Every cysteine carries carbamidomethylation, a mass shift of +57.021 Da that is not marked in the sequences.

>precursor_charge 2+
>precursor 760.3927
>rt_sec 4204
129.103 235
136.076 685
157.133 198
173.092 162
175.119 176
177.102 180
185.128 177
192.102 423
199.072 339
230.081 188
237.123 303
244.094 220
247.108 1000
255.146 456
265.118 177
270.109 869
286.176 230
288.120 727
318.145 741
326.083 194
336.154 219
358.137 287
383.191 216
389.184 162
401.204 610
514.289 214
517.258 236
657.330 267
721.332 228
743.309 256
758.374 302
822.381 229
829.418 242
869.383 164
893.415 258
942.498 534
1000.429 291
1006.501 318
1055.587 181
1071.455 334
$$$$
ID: DTALILATGGEGM[+15.9949]VR - 99%
Modified residues: oxidation on M13
Elemental formula: C63H110N18O23S
Precursor error: -0.2 ppm
Cleavages seen: 7 of 14
Precursor neutral mass: 1518.771 Da
Annotated peaks: 175.12 -> y1; 199.07 -> b2-H2O; 244.09 -> internal GGE; 270.11 -> b3-H2O; 286.18 -> internal TAL; 288.12 -> b3; 383.19 -> b4-H2O; 401.20 -> b4; 514.29 -> b5; 657.33 -> y7-CH4SO; 721.33 -> y7; 822.38 -> y8; 829.42 -> y9-CH4SO; 893.42 -> y9; 942.50 -> y10-CH4SO; 1006.50 -> y10; 1055.59 -> y11-CH4SO

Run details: Experimental condition: organism: Clostridium kluyveri-dominated enrichment culture; material: cell pellet; medium: mineral medium. Digestion enzyme: trypsin. Tandem mass spectra were obtained on Q Exactive by means of HCD fragmentation.